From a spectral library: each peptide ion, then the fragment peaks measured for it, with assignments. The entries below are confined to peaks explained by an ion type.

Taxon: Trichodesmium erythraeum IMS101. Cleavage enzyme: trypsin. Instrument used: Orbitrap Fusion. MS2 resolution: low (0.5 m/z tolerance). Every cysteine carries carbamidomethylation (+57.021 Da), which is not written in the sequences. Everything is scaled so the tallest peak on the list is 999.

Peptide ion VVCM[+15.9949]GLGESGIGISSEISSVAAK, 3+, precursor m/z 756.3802
    m/z: 171.10 h: 320 assignment: a2
    m/z: 199.11 h: 575 assignment: b2
    m/z: 289.21 h: 489 assignment: y3
    m/z: 359.23 h: 345 assignment: b3
    m/z: 475.23 h: 460 assignment: y5
    m/z: 562.28 h: 696 assignment: y6
    m/z: 675.35 h: 520 assignment: y7
    m/z: 676.35 h: 657 assignment: b6
    m/z: 733.27 h: 393 assignment: b7
    m/z: 804.41 h: 354 assignment: y8
    m/z: 862.29 h: 269 assignment: b8
    m/z: 891.47 h: 739 assignment: y9
    m/z: 892.40 h: 362 assignment: y9 iso1
    m/z: 978.45 h: 999 assignment: y10
    m/z: 979.51 h: 654 assignment: y10 iso1
    m/z: 1148.56 h: 370 assignment: y12
    m/z: 1149.60 h: 335 assignment: y12 iso1
Reliability: 99%

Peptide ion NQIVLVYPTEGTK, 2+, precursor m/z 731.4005
    m/z: 129.15 h: 259 assignment: y1-18
    m/z: 136.08 h: 152 assignment: Imm-Y
    m/z: 147.13 h: 164 assignment: y1
    m/z: 215.17 h: 293 assignment: a2
    m/z: 226.10 h: 307 assignment: b2-17
    m/z: 243.02 h: 999 assignment: b2
    m/z: 305.21 h: 180 assignment: y3
    m/z: 339.18 h: 211 assignment: b3-17
    m/z: 356.16 h: 633 assignment: b3
    m/z: 357.14 h: 150 assignment: b3 iso1
    m/z: 455.27 h: 148 assignment: b4
    m/z: 504.30 h: 129 assignment: y9^2+
    m/z: 614.29 h: 192 assignment: y6-18
    m/z: 632.31 h: 998 assignment: y6
    m/z: 633.35 h: 364 assignment: y6 iso1
    m/z: 795.34 h: 904 assignment: y7
    m/z: 796.42 h: 324 assignment: y7 iso1
    m/z: 894.42 h: 251 assignment: y8
    m/z: 895.48 h: 167 assignment: y8 iso1
    m/z: 1007.45 h: 249 assignment: y9
    m/z: 1106.62 h: 300 assignment: y10
    m/z: 1219.71 h: 200 assignment: y11
    m/z: 1220.70 h: 170 assignment: y11 iso1
Reliability: 99%

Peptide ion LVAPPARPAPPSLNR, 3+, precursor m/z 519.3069
    m/z: 175.10 h: 87 assignment: y1
    m/z: 185.16 h: 376 assignment: a2
    m/z: 213.18 h: 253 assignment: b2
    m/z: 425.24 h: 117 assignment: y12^3+
    m/z: 540.28 h: 62 assignment: y10^2+
    m/z: 586.31 h: 65 assignment: y5
    m/z: 588.29 h: 819 assignment: y11^2+
    m/z: 636.85 h: 640 assignment: y12^2+
    m/z: 672.83 h: 999 assignment: y13^2+
    m/z: 722.41 h: 229 assignment: y14^2+
    m/z: 851.45 h: 382 assignment: y8
    m/z: 852.50 h: 94 assignment: y8 iso1
    m/z: 1158.62 h: 79 assignment: y11-17
    m/z: 1159.57 h: 61 assignment: y11-17 iso1
Reliability: 99%

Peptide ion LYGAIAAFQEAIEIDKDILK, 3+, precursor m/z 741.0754
    m/z: 136.08 h: 884 assignment: Imm-Y
    m/z: 147.14 h: 118 assignment: y1
    m/z: 242.20 h: 298 assignment: y2-18
    m/z: 249.15 h: 999 assignment: a2
    m/z: 260.20 h: 169 assignment: y2
    m/z: 277.19 h: 347 assignment: b2
    m/z: 334.21 h: 564 assignment: b3
    m/z: 355.17 h: 108 assignment: y3-18
    m/z: 373.26 h: 100 assignment: y3
    m/z: 377.20 h: 195 assignment: a4
    m/z: 405.17 h: 211 assignment: b4
    m/z: 472.26 h: 105 assignment: y12^3+
    m/z: 488.24 h: 129 assignment: y4
    m/z: 616.32 h: 290 assignment: y5
    m/z: 714.32 h: 188 assignment: y6-17
    m/z: 731.41 h: 288 assignment: y6
    m/z: 781.43 h: 136 assignment: y13^2+
    m/z: 817.38 h: 117 assignment: y14^2+
    m/z: 827.44 h: 110 assignment: y7-17
    m/z: 844.44 h: 290 assignment: y7
    m/z: 845.46 h: 129 assignment: y7 iso1
    m/z: 852.96 h: 190 assignment: y15^2+
    m/z: 973.52 h: 456 assignment: y8
    m/z: 1086.59 h: 310 assignment: y9
    m/z: 1157.58 h: 337 assignment: y10
    m/z: 1286.69 h: 303 assignment: y11
    m/z: 1397.70 h: 126 assignment: y12-17
    m/z: 1414.70 h: 117 assignment: y12
Reliability: 99%